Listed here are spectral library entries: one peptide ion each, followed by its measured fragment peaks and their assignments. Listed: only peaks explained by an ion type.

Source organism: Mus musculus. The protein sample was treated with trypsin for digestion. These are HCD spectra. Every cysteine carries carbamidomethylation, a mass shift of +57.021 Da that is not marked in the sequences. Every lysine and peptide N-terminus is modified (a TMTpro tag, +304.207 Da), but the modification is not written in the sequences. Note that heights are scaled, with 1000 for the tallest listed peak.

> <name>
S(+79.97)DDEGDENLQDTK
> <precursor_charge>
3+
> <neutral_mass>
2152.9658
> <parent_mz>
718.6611
    m/z (Th)            I          ion
      217.08          110  internal DT
      226.08          179 internal EN-H2O
      227.07          110 internal DE-H2O
      242.15           67  internal LQ
      244.09          143  internal EN
      245.08           91  internal DE
      302.10           72 internal DEG
      305.21          184    whole tag
      325.20           75     y3-H2O++
      389.22          287     y4-H2O++
      451.32          798           y1
      489.26          171     b2-H3PO4
      552.37          847           y2
      604.29          627     b3-H3PO4
      649.38          264       y3-H2O
      667.39         1000           y3
      702.26          202           b3
      733.33          295     b4-H3PO4
      777.44          131       y4-H2O
      778.42          330       y4-NH3
      790.35          234     b5-H3PO4
      795.45          387           y4
      831.31          238           b4
      888.33          132           b5
      905.38          542     b6-H3PO4
      908.53           67           y5
     1003.35          348           b6
     1034.42          339     b7-H3PO4
     1132.40           88           b7
     1148.46          430     b8-H3PO4
     1246.44          192           b8
     1261.54           71     b9-H3PO4
END
Confidence in the match: 99%